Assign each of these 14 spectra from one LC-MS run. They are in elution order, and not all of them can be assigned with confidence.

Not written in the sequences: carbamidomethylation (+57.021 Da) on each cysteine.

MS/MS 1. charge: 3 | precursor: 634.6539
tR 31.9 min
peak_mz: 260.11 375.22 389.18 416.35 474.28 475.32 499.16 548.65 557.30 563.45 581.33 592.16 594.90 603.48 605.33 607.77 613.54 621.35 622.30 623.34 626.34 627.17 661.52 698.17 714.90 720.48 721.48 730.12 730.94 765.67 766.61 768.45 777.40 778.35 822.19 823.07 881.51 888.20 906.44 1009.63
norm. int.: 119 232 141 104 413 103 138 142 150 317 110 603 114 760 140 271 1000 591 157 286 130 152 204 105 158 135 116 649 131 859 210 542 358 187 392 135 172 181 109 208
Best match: GAMLAHKASEEGVM[+15.9949]VAER [99%]
Molecular formula: C78H132N24O27S2
Backbone bonds with an ion: 10 of 17
Neutral mass: 1900.940 Da
Order taken from the database: G1-M3, K7-E10, A16-R18
Peak assignments: 375.22 y3+ | 474.28 y4+ | 621.35 y5+ | 720.48 y6+ | 777.40 y7+ | 906.44 y8+ | 661.52 y12++ | 730.12 y13++ | 765.67 y14++ | 822.19 y15++ | 548.65 y15+++ | 260.11 b3+ | 581.33 b6+ | 499.16 b10++ | 563.45 b11++ | 714.90 b14++ | 592.16 b12++ or y16+++ | 475.32 y4+ isotope | 622.30 y5+ isotope | 778.35 y7+ isotope

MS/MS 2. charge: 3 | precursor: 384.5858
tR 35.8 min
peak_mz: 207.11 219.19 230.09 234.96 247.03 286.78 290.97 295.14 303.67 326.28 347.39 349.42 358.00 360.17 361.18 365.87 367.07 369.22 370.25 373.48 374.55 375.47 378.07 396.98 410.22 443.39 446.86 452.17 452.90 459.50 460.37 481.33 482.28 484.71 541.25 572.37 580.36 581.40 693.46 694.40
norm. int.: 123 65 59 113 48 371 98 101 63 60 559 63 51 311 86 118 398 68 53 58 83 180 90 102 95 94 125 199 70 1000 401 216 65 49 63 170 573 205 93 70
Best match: KIAPAVLVNAR [99%]
Molecular formula: C52H94N16O13
Backbone bonds with an ion: 5 of 10
Neutral mass: 1150.736 Da
Order taken from the database: K1-P4, N9-R11
Peak assignments: 360.17 y3+ | 230.09 y4++ | 572.37 y5+ | 286.78 y5++ | 410.22 b4+ | 481.33 b5+ | 580.36 b6+ | 290.97 b6++ | 693.46 b7+ | 347.39 b7++ | 396.98 b8++ | 295.14 b3-H2O+ | 361.18 y3+ isotope | 482.28 b5+ isotope | 581.40 b6+ isotope

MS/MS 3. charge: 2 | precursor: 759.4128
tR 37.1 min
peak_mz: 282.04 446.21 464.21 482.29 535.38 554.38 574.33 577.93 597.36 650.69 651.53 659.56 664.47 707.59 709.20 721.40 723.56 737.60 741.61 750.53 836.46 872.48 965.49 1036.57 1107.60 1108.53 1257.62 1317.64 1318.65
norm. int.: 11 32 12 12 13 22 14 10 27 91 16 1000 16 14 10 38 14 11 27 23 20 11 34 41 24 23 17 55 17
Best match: TVPLAAEDFKGQNK [99%]
Molecular formula: C67H108N18O22
Backbone bonds with an ion: 9 of 13
Neutral mass: 1516.811 Da
Order taken from the database: T1-V2, P3-L4, G11-Q12, N13-K14
Peak assignments: 446.21 y4+ | 574.33 y5+ | 721.40 y6+ | 836.46 y7+ | 965.49 y8+ | 1036.57 y9+ | 1107.60 y10+ | 554.38 y10++ | 1317.64 y12+ | 659.56 y12++ | 482.29 b5+ | 1257.62 b12+ | 650.69 y12-H2O++ or y12-NH3++ | 750.53 precursor-H2O++ | 1318.65 y12+ isotope

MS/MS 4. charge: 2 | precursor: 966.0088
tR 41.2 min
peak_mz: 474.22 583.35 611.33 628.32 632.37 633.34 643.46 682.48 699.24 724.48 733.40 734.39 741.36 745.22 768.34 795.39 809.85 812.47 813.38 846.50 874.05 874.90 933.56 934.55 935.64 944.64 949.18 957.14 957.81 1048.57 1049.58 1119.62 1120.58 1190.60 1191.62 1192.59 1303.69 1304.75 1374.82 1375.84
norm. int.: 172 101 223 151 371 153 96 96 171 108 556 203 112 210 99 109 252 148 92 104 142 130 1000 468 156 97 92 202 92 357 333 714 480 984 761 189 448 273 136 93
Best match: IAEENAIAADSITGTGKGGR [50%] / IAEENALAADSITGTGKGGR [50%]
The I/L forms fit the peaks equally well.
Neutral mass: 1930.003 Da
Peak assignments, assuming the first: 474.22 y5+ | 632.37 y7+ | 733.40 y8+ | 846.50 y9+ | 933.56 y10+ | 1048.57 y11+ | 1119.62 y12+ | 1190.60 y13+ | 1303.69 y14+ | 1374.82 y15+ | 874.05 y18++ | 628.32 b6+ | 741.36 b7+ | 812.47 b8+ | 643.46 y14-H2O++ | 611.33 b6-NH3+ | 724.48 b7-NH3+ | 795.39 b8-NH3+ | 957.14 precursor-H2O++ | 633.34 y7+ isotope | 734.39 y8+ isotope | 813.38 b8+ isotope | 934.55 y10+ isotope | 1120.58 y12+ isotope | 1191.62 y13+ isotope | 1304.75 y14+ isotope | 1375.84 y15+ isotope

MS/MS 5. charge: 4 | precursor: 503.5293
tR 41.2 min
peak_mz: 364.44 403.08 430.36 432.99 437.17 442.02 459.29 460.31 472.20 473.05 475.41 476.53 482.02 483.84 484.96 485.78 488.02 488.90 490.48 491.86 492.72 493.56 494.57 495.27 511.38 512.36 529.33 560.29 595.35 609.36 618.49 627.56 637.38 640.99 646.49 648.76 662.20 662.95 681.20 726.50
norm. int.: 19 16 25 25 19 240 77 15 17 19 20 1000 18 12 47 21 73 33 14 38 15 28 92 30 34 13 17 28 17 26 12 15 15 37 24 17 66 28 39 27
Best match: LYKENFKVIVGCTPQSK [90%]
Molecular formula: C91H147N23O26S
Backbone bonds with an ion: 4 of 16
Neutral mass: 2010.088 Da
Order taken from the database: L1-V8, I9-G11, P14-K17
Peak assignments: 459.29 y4+ | 560.29 y5+ | 495.27 y9++ | 646.49 b11++ | 726.50 b12++ | 460.31 y4+ isotope

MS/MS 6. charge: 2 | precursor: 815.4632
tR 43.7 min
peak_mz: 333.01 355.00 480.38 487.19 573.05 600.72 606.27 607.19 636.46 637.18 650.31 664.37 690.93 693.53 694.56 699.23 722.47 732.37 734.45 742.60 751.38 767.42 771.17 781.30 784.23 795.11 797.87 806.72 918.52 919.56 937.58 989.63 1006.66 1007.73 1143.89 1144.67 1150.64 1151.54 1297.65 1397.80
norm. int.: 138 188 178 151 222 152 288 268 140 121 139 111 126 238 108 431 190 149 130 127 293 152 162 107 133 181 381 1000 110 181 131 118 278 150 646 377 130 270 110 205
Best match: AGTEKHSLLNVFVSK [99%]
Molecular formula: C73H120N20O22
Backbone bonds with an ion: 7 of 14
Neutral mass: 1628.912 Da
Order taken from the database: A1-E4, S7-L9, N10-V11, S14-K15
Peak assignments: 480.38 y4+ | 693.53 y6+ | 1006.66 y9+ | 1143.89 y10+ | 636.46 y11++ | 487.19 b5+ | 937.58 b9+ | 1150.64 b11+ | 1297.65 b12+ | 699.23 b13++ | 989.63 y9-NH3+ | 771.17 y14-H2O++ | 606.27 b6-H2O+ | 742.60 b14++ or y13-H2O++ | 919.56 y8+ or b9-H2O+ | 694.56 y6+ isotope | 1007.73 y9+ isotope

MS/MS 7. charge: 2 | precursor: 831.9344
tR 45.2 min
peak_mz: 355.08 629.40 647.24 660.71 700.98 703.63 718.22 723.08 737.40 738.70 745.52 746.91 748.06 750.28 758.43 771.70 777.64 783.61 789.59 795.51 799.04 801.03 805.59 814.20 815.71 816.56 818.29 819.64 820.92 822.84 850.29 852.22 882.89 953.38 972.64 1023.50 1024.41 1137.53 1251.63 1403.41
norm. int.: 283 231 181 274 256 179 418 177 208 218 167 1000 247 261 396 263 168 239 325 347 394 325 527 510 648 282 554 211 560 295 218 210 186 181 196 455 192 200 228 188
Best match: AVLQDLTCDSDGKIK [90%]
Molecular formula: C69H119N19O26S
Backbone bonds with an ion: 5 of 14
Neutral mass: 1661.854 Da
Order taken from the database: A1-V2, L3-Q4, D5-L6, T7-D9, S10-K13, I14-K15
Peak assignments: 647.24 y6+ | 1023.50 y9+ | 1251.63 y11+ | 746.91 y13++ | 1403.41 b13+ | 629.40 y6-H2O+ | 822.84 precursor-H2O++ | 1024.41 y9+ isotope

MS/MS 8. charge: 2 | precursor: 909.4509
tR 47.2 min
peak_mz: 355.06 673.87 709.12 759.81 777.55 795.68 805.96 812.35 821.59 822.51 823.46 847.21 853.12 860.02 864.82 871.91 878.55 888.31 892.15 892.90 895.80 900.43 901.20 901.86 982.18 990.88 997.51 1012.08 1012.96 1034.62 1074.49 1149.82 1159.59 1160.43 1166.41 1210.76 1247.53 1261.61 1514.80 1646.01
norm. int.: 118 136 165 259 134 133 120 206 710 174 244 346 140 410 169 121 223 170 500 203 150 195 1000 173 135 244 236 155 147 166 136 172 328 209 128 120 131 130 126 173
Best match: RMGYTVIPSCSYVER [90%]
Molecular formula: C78H124N22O24S2
Backbone bonds with an ion: 2 of 14
Neutral mass: 1816.887 Da
Order taken from the database: R1-I7, P8-V13, E14-R15
Peak assignments: 997.51 y8+ | 821.59 b7+ | 1514.80 b13+ | 822.51 b7+ isotope

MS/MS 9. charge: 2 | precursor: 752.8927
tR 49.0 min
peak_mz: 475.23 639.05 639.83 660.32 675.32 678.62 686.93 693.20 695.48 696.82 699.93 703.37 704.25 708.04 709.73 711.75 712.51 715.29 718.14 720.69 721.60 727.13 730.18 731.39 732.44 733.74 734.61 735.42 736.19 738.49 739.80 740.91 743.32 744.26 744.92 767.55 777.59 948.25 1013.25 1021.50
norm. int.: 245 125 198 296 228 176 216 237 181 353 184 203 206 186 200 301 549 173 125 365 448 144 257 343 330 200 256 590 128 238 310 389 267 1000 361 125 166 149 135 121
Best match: QVIEDM[+15.9949]LGKGWGR [90%]
Molecular formula: C65H105N19O20S
Backbone bonds with an ion: 2 of 12
Neutral mass: 1503.771 Da
Order taken from the database: Q1-L7, G8-K9, G10-R13
Peak assignments: 475.23 y4+ | 660.32 y6+ | 715.29 b6-NH3+ | 744.26 precursor-H2O++

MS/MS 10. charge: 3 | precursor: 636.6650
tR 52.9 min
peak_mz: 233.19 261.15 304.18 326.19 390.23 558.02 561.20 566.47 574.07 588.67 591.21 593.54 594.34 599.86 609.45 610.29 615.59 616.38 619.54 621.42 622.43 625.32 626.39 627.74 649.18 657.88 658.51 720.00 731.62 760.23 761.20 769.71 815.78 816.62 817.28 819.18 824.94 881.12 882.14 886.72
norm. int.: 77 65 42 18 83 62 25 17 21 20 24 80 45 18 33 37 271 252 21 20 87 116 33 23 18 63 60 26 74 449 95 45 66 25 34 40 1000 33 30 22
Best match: M[+15.9949]IEGFEAGLVGVKAGEER [99%]
Molecular formula: C82H134N22O28S
Backbone bonds with an ion: 9 of 17
Neutral mass: 1906.973 Da
Order taken from the database: G8-K13, A14-E16, E17-R18
Peak assignments: 304.18 y2+ | 561.20 y5+ | 558.02 y11++ | 593.54 y12++ | 657.88 y13++ | 731.62 y14++ | 760.23 y15++ | 881.12 y17++ | 261.15 b2+ | 390.23 b3+ | 233.19 a2+

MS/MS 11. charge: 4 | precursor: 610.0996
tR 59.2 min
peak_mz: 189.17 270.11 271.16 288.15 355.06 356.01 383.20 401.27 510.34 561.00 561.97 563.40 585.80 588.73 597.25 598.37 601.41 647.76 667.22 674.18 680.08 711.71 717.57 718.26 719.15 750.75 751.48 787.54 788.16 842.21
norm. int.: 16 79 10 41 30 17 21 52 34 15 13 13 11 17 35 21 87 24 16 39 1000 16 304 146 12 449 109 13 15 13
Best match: STVLPGTVHNVVIPALEQYSGKK [90%]
Molecular formula: C110H181N29O33
Backbone bonds with an ion: 4 of 22
Neutral mass: 2436.369 Da
Order taken from the database: S1-T2, G6-K23
Peak assignments: 647.76 y18+++ | 680.08 y19+++ | 717.57 y20+++ | 750.75 y21+++ | 288.15 b3+ | 270.11 b3-H2O+ | 383.20 b4-H2O+

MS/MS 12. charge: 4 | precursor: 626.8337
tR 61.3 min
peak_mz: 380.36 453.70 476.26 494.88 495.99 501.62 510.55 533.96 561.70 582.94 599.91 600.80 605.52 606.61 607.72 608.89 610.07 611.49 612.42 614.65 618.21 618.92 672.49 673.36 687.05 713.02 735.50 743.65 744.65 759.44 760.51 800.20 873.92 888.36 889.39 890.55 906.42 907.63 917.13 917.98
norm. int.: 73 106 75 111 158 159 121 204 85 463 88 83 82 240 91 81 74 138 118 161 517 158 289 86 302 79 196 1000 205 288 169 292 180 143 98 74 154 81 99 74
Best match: YLKDHDTSGLEILIM[+15.9949]SPVEATR [90%]
Molecular formula: C109H178N28O37S
Backbone bonds with an ion: 6 of 21
Neutral mass: 2503.306 Da
Order taken from the database: Y1-I12, P17-V18, E19-R22
Peak assignments: 476.26 y4+ | 672.49 y6+ | 759.44 y7+ | 380.36 y7++ | 906.42 y8+ | 510.55 y9++ | 687.05 b12++ | 800.20 b14++ | 582.94 b15+++ | 917.13 b16++ | 888.36 y8-H2O+ | 743.65 b13++ or y20+++ | 673.36 y6+ isotope | 760.51 y7+ isotope | 889.39 y8-H2O+ isotope

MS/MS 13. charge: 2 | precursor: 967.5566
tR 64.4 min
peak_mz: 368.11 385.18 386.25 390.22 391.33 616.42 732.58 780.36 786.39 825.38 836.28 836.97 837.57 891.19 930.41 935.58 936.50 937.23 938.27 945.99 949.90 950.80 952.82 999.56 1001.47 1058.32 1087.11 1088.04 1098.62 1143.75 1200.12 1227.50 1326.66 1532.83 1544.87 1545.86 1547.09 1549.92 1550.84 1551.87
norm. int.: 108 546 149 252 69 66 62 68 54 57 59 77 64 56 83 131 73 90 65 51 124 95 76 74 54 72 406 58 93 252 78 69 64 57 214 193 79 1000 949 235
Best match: RLDPLLQVPLNVADSQR [90%]
Molecular formula: C84H144N26O26
Backbone bonds with an ion: 4 of 16
Neutral mass: 1933.099 Da
Order taken from the database: R1-D3, P4-Q7, P9-D14, S15-R17
Peak assignments: 390.22 y3+ | 999.56 y9+ | 1098.62 y10+ | 1549.92 y14+ | 385.18 b3+ | 935.58 b8+ | 1544.87 b14+ | 1532.83 y14-NH3+ | 368.11 b3-NH3+ | 386.25 b3+ isotope | 391.33 y3+ isotope | 936.50 b8+ isotope | 1545.86 b14+ isotope | 1550.84 y14+ isotope

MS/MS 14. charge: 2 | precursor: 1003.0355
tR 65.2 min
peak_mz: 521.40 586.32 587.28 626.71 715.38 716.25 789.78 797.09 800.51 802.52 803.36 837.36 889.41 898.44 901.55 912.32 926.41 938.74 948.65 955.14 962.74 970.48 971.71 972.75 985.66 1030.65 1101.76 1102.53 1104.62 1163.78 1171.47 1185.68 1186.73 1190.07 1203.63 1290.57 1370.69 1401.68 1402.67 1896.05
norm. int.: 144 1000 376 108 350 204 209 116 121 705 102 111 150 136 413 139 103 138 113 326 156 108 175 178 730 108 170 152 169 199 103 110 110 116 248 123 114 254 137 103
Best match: YSIASLAQAAQVSEPTVNR [90%]
Molecular formula: C86H141N25O30
Backbone bonds with an ion: 6 of 18
Neutral mass: 2004.056 Da
Order taken from the database: Y1-L6, A7-Q8, A9-Q11, P15-R19
Peak assignments: 586.32 y5+ | 715.38 y6+ | 802.52 y7+ | 901.55 y8+ | 1171.47 y11+ | 1370.69 y13+ | 1104.62 b11+ | 1203.63 b12+ | 1290.57 b13+ | 1185.68 b12-H2O+ | 1401.68 b14-H2O+ | 587.28 y5+ isotope | 716.25 y6+ isotope | 803.36 y7+ isotope

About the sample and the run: Sample details: organism: Azotobacter chroococcum; strain: NCIMB 8003; material: cells. Digestion of the proteins employed trypsin. Mass spectrometer Orbitrap Fusion, fragmentation CID. The fragment scans are low resolution (about ±0.5 m/z).